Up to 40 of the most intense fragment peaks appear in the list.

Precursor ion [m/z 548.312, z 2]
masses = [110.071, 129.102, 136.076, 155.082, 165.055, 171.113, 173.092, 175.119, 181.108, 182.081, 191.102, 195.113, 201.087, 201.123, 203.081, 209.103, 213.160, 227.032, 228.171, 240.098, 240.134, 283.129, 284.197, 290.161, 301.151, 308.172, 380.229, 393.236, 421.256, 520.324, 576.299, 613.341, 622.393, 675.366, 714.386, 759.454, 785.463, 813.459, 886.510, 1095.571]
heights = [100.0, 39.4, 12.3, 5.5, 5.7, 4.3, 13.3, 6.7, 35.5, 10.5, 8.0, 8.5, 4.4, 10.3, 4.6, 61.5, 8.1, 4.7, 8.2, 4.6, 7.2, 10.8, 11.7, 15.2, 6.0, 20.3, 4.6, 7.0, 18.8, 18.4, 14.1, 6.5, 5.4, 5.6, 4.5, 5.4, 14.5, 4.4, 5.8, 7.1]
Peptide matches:
* HAVIVKEQTA (very high)
Chemical formula: C48H82N14O15 | Monoisotopic mass: 1094.6084 Da | Explained intensity: 65% | Bonds covered: 5 of 9 | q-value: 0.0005 | Neutral mass: 1094.609 Da | Stretches of unproven order: H1-A2, K6-Q8, T9-A10
Explained peaks: 110.071 -> H immonium; 171.113 -> int AV; 173.092 -> y2-H2O; 181.108 -> a2; 191.102 -> y2; 209.103 -> b2; 213.160 -> int VI; 228.171 -> int VK; 284.197 -> int AVI; 290.161 -> b3-H2O; 301.151 -> y3-H2O; 308.172 -> b3; 380.229 -> b7-H2O 2+; 421.256 -> b4; 520.324 -> b5; 576.299 -> y5; 675.366 -> y6; 759.454 -> b7-H2O

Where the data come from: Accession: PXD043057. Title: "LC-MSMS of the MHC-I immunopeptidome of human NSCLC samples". Source organism: Homo sapiens. Experimental condition: material: lung tumor tissue; clinical group: non-small cell lung carcinoma; extract: MHC class I immunoprecipitation (W6/32), eluted peptides. Proteolytic digestion was not part of the sample preparation. Spectra were acquired on orbitrap.